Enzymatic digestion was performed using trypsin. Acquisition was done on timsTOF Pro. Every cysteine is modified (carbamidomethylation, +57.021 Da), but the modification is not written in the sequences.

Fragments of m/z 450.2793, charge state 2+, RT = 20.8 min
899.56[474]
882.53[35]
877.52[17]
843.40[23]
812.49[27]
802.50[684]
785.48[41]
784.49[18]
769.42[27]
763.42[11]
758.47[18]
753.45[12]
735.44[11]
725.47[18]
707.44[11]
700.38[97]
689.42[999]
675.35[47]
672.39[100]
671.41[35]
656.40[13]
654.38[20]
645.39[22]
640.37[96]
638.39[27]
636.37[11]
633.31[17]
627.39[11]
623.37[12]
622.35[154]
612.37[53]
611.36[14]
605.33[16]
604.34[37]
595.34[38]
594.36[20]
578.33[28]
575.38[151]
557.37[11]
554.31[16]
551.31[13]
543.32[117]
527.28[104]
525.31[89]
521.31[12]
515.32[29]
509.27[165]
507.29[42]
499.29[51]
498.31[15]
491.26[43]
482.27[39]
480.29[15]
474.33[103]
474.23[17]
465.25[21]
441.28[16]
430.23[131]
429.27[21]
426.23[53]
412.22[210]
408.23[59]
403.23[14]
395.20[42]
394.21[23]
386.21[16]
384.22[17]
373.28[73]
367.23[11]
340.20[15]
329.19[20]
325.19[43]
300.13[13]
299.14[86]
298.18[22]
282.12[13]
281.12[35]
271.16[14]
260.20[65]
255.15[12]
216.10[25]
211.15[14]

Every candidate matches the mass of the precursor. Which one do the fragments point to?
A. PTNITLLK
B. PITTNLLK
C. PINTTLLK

Answer: C
Matched b and y ions by option: 8 for A, 8 for B and 12 for C.

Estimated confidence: confident, 99%
Peaks accounted for: 689.42 y6+, 802.50 y7+, 899.56 parent+, 509.27 b5-H2O+, 622.35 b6-H2O+, 575.38 y5+, 430.23 INTT internal, 527.28 b5+, 474.33 y4+, 672.39 y6-NH3+, 640.37 b6+, 373.28 y3+, 260.20 y2+, 408.23 b4-H2O+, 426.23 b4+, 612.37 a6+, 499.29 a5+, 325.19 b3+, 785.48 y7-NH3+, 671.41 y6-H2O+, 429.27 TTLL internal, 784.49 y7-H2O+, 441.28 parent-H2O++, 211.15 b2+, 753.45 b7+, 735.44 b7-H2O+, 557.37 y5-H2O+